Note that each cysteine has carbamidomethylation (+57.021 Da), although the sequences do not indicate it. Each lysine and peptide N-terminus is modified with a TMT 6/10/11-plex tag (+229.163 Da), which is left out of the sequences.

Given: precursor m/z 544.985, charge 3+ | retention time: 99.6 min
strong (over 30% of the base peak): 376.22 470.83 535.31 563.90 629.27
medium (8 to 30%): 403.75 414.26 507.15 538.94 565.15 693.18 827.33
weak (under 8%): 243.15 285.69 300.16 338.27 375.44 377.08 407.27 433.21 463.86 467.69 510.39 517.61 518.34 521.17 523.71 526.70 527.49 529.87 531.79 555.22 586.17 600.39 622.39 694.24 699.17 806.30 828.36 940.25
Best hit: LDQLQLEGMK (confidence 0.99)
Mods: only the fixed ones
Elemental formula: C66[13C]8H127N15[15N]2O21S
From protein: Calcium-independent phospholipase A2-gamma (Pnpla8, Q8K1N1)
Protein positions: 721-730
Taxon: Mus musculus
Explained peaks:
376.22,y1
507.15,y2
693.18,y4
806.30,y5
403.75,y5++
467.69,y6++
586.17,b3
699.17,b4
827.33,b5
414.26,b5++
470.83,b6++
535.31,b7++
563.90,b8++
629.27,b9++
538.94,prec-H2O+++
377.08,y1 iso1
694.24,y4 iso1
828.36,b5 iso1

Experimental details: The sample analysed here came from Mus musculus. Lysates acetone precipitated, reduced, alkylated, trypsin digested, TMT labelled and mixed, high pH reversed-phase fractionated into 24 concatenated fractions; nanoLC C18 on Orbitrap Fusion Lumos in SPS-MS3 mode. Protease for the digest: trypsin. Fragmentation mode: CID. MS2 resolution: low (0.5 m/z tolerance).